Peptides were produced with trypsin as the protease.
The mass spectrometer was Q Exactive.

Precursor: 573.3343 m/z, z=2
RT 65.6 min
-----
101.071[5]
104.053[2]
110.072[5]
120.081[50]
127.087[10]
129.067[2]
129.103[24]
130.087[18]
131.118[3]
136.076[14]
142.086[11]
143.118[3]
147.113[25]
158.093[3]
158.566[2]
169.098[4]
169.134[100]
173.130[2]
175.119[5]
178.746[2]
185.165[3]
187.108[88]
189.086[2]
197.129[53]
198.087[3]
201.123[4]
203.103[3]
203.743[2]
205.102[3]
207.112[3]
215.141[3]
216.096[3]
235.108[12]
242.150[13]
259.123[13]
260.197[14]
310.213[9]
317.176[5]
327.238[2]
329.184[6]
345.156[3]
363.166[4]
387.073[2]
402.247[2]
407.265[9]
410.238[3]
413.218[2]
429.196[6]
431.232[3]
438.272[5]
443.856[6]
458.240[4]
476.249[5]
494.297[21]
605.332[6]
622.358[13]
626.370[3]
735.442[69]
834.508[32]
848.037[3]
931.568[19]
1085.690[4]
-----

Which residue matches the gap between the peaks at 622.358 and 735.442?
The residue mass of leucine or isoleucine (L/I) is 113.084, which matches the gap of 113.084.

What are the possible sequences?
DVPVIQSFLK
Match probability: 99%

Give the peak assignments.
101.07 [immonium Q]; 120.08 [immonium F]; 129.10 [y1-H2O]; 130.09 [y1-NH3]; 147.11 [y1]; 169.13 [VP-CO internal]; 187.11 [a2]; 197.13 [VP internal]; 198.09 [QS-H2O internal]; 207.11 [SF-CO internal]; 216.10 [QS internal]; 235.11 [SF internal]; 242.15 [IQ internal]; 260.20 [y2]; 310.21 [PVI internal]; 329.18 [IQS internal]; 345.16 [QSF-H2O internal]; 363.17 [QSF internal]; 407.27 [y3]; 438.27 [PVIQ internal]; 476.25 [IQSF internal]; 494.30 [y4]; 605.33 [y5-NH3]; 622.36 [y5]; 735.44 [y6]; 834.51 [y7]; 931.57 [y8]

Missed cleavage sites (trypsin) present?
No missed cleavages.

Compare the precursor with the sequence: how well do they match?
By calculation the m/z is 573.3319, which means an error of +4.2 ppm.

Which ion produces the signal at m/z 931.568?
m/z 931.568 represents y8, namely the last 8 residues (PVIQSFLK), charge 1+.

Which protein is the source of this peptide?
Multifunctional fusion protein (msrB, A0AA87NRN5, Treponema medium), residues 151 to 160.